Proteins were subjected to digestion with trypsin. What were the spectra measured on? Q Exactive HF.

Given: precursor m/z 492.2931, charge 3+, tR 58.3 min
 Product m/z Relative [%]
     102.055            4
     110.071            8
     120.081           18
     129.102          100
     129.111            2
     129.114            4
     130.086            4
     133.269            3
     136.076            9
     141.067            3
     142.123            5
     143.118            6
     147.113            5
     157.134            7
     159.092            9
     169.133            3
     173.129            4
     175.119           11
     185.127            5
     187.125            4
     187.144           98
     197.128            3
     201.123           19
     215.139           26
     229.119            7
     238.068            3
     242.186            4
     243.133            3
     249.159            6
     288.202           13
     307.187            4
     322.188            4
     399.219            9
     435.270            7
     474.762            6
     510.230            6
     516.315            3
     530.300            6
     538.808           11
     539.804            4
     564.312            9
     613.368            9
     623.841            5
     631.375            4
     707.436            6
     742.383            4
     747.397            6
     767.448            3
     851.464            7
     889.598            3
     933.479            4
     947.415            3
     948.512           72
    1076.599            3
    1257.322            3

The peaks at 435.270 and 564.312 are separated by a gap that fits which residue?
The spacing of 129.042 matches glutamate (E), whose residue mass is 129.043.

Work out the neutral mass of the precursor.
A neutral mass of 1473.857 Da follows from (m/z − 1.00728) × 3.

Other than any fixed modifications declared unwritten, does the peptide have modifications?
Nope.

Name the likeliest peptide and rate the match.
TLALKPSSLELFR, 99%

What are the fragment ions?
175.12,y1+ +R
322.19,y2+ +F
435.27,y3+ +L
564.31,y4+ +E
851.46,y7+ +SSL
948.51,y8+ +P
474.76,y8++
1076.60,y9+ +K
538.81,y9++
215.14,b2+ +TL
747.40,y6-NH3+
530.30,y9-NH3++
197.13,b2-H2O+
187.14,a2+
157.13,internal LA-CO
173.13,internal SL-CO
185.13,internal LA
201.12,internal SL
242.19,internal LK
243.13,internal LE
102.06,imm E
120.08,imm F
129.11,imm R